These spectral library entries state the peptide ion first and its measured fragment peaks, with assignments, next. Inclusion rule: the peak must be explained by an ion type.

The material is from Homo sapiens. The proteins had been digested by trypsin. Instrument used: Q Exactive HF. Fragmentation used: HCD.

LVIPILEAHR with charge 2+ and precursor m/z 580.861
158.092/6 "y1-NH3"
175.118/33 "y1"
183.149/45 "internal IP-CO"
185.164/67 "a2"
211.144/26 "internal IP"
213.159/63 "b2"
295.151/8 "y2-NH3"
312.176/6 "y2"
383.214/18 "y3"
418.241/20 "y7^2+"
512.257/23 "y4"
524.303/5 "internal PILEA"
625.340/58 "y5"
661.362/7 "internal PILEAH"
738.423/18 "y6"
818.450/5 "y7-NH3"
835.475/100 "y7"
948.560/11 "y8"
Estimated probability: 0.99

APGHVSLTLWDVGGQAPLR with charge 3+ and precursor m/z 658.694
127.086/9 "internal PG-CO"
129.102/22 "internal VG-CO"
141.102/10 "a2"
155.081/35 "internal PG"
157.097/16 "internal VG"
159.091/100 "imm W"
175.118/32 "y1"
183.149/16 "internal PL-CO"
187.107/10 "internal VS"
187.143/9 "internal LT-CO"
197.128/16 "internal LT-H2O"
201.123/11 "internal SL"
211.144/11 "internal PL"
215.138/12 "internal LT"
237.134/7 "internal HV"
243.108/7 "internal GGQ"
292.140/10 "internal PGH"
302.113/10 "internal WD"
363.176/12 "b4"
368.227/21 "y3-NH3"
385.255/13 "y3"
434.250/9 "a5"
456.292/10 "y4"
462.245/17 "b5"
591.324/8 "internal PGHVSL"
641.370/18 "y6"
698.392/95 "y7"
745.397/15 "b8-H2O"
763.408/12 "b8"
797.459/32 "y8"
858.479/8 "b9-H2O"
876.490/17 "b9"
912.487/32 "y9"
Estimated probability: 0.99

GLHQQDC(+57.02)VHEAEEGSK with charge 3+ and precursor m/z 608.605
129.102/100 "y1-H2O"
130.086/50 "y1-NH3"
133.043/20 "imm C(cam)"
143.117/36 "a2"
147.112/66 "y1"
216.134/17 "y2-H2O"
234.145/28 "y2"
239.113/19 "internal HE-CO"
249.098/13 "internal HE-H2O"
251.150/12 "internal LH"
266.125/23 "y5-H2O^2+"
267.108/31 "internal HE"
290.159/43 "b3-H2O"
308.171/29 "b3"
340.159/9 "b6^2+"
402.198/18 "y4-H2O"
420.207/16 "y4"
436.228/12 "b4"
443.697/26 "y8^2+"
509.211/10 "internal HQQD"
549.251/10 "y5"
564.287/9 "b5"
573.247/10 "y10^2+"
620.287/31 "y6"
679.315/11 "b6"
749.328/39 "y7"
886.386/28 "y8"
985.460/16 "y9"
Estimated probability: 0.99

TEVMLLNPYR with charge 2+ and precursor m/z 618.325
136.075/21 "imm Y"
158.092/18 "y1-NH3"
175.118/74 "y1"
203.102/63 "a2"
231.097/100 "b2"
330.165/16 "b3"
418.207/28 "y3-NH3"
435.234/14 "y3"
549.278/23 "y4"
662.360/30 "y5"
775.444/29 "y6"
906.482/44 "y7"
1005.552/36 "y8"
Estimated probability: 0.99

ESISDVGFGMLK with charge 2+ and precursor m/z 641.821
120.080/56 "imm F"
129.102/62 "y1-H2O"
130.086/38 "y1-NH3"
147.112/65 "y1"
157.097/27 "internal VG"
173.128/64 "internal SI-CO"
183.112/11 "internal SI-H2O"
189.069/12 "internal GM"
189.086/58 "a2"
199.071/73 "b2-H2O"
201.123/39 "internal SI"
203.066/16 "internal SD"
205.097/16 "internal GF"
217.081/56 "b2"
242.186/13 "y2-H2O"
260.196/67 "y2"
262.118/42 "internal GFG"
298.139/13 "internal ISD-H2O"
312.155/33 "b3-H2O"
316.150/11 "internal ISD"
336.137/14 "internal FGM"
359.155/12 "internal SDVG"
391.236/26 "y3"
393.158/22 "internal GFGM"
399.186/15 "b4-H2O"
430.244/10 "y4-H2O"
448.258/73 "y4"
595.325/31 "y5"
652.346/100 "y6"
751.415/56 "y7"
866.442/34 "y8"
953.473/94 "y9"
Estimated probability: 0.99

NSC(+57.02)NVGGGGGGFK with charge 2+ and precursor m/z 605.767
120.080/20 "imm F"
129.102/47 "y1-H2O"
130.086/21 "y1-NH3"
133.043/37 "imm C(cam)"
147.112/30 "y1"
157.097/6 "internal VG"
174.087/26 "a2"
184.071/9 "b2-H2O"
202.082/28 "b2"
229.093/7 "internal GGGG"
230.059/10 "internal SC(+57.02)-H2O"
247.085/5 "internal C(+57.02)N-CO"
248.070/8 "internal SC(+57.02)"
275.080/21 "internal C(+57.02)N"
294.181/18 "y2"
344.102/6 "b3-H2O"
351.202/6 "y3"
362.111/19 "b3"
408.223/15 "y4"
459.129/6 "b4-NH3"
465.245/9 "y5"
522.266/21 "y6"
579.286/25 "y7"
636.308/100 "y8"
735.377/28 "y9"
849.419/16 "y10"
1009.450/9 "y11"
Estimated probability: 0.99